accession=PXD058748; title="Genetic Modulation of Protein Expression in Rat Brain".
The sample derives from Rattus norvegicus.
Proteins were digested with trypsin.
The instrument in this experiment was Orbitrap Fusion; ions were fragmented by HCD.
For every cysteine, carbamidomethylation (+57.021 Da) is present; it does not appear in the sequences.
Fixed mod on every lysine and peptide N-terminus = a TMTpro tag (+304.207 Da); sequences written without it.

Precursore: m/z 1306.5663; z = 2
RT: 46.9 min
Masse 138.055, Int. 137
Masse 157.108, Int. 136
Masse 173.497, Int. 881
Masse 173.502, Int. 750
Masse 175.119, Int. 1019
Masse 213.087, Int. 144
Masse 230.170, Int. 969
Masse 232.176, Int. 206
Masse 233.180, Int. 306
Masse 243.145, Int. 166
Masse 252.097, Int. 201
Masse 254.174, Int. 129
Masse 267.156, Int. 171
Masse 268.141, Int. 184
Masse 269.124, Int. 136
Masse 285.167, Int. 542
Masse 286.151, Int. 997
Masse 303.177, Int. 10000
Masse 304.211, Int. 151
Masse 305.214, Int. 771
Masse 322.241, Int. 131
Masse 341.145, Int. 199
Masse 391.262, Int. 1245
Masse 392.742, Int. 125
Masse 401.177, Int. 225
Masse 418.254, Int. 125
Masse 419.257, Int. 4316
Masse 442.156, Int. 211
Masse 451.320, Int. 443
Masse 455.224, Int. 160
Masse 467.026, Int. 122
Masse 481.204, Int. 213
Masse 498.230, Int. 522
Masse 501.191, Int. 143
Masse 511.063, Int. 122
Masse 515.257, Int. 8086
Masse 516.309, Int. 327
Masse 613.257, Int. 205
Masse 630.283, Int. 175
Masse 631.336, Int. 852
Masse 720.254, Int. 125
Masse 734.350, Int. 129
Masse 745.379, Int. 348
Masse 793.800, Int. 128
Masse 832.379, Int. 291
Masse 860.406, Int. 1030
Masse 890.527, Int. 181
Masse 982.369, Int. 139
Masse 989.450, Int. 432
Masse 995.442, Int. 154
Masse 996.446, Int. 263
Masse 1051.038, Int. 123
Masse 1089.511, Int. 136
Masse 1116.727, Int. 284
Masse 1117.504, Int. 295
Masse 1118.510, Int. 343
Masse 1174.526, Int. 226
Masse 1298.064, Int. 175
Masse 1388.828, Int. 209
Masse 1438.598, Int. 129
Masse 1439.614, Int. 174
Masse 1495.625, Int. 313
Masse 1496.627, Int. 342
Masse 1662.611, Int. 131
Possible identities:
- NPDNDEQGPWCYTTDPDQR 99%
Chemical formula: C103[13C]7H159N29[15N]2O41S; Monoisotopic mass: 2611.1206 Da; Error: -1.0 ppm; Protein match: Plasminogen (Plg, Q01177); Location: 154-172; Protein's organism: Rattus norvegicus
Fragment ions:
157.108: y1-H2O
175.119: y1
213.087: PD internal
285.167: y2-H2O
286.151: y2-NH3
303.177: y2
305.214: intact tag
341.145: PDQ internal
391.262: a1
401.177: y3-NH3
419.257: b1
442.156: PDND internal
498.230: y4-NH3
501.191: GPWC internal
515.257: y4
516.309: b2
613.257: y5-NH3
630.283: y5
631.336: b3
745.379: b4
832.379: y7
860.406: b5
989.450: b6
995.442: y8
1089.511: a7
1117.504: b7
1118.510: b7 iso1
1174.526: b8
1298.064: prec-NH3++
1438.598: y11
1495.625: y12
1496.627: y12 iso1